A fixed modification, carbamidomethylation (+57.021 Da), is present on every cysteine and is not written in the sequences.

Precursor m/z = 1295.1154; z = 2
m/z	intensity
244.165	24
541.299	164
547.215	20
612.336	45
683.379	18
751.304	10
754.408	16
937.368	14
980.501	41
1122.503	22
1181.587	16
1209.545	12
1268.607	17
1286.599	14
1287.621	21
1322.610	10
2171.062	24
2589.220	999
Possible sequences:
1. MTDAQGFDALASLSSNPEAAAPAEPK, probable, 90%
Modifications: none; Matched intensity: 96%; Order not fixed by the main ion series: M1-A4, G6-F7, D8-A9, L10-L13, S15-N16, P17-E18, P22-E24, P25-K26
Ion assignments: parent at 2589.220, y5 at 541.299, y6 at 612.336, y10 at 980.501, y2 at 244.165, y22 at 2171.062, b5 at 547.215, y7 at 683.379, y13 at 1268.607, y8 at 754.408, y12 at 1181.587, parent-NH3^2+ at 1286.599, b9 at 937.368, b7 at 751.304

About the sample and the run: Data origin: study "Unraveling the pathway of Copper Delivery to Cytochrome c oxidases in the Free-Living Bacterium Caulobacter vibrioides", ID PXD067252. The sample originates from Caulobacter vibrioides NA1000. The protein sample was treated with trypsin for digestion. Instrument used: timsTOF Pro.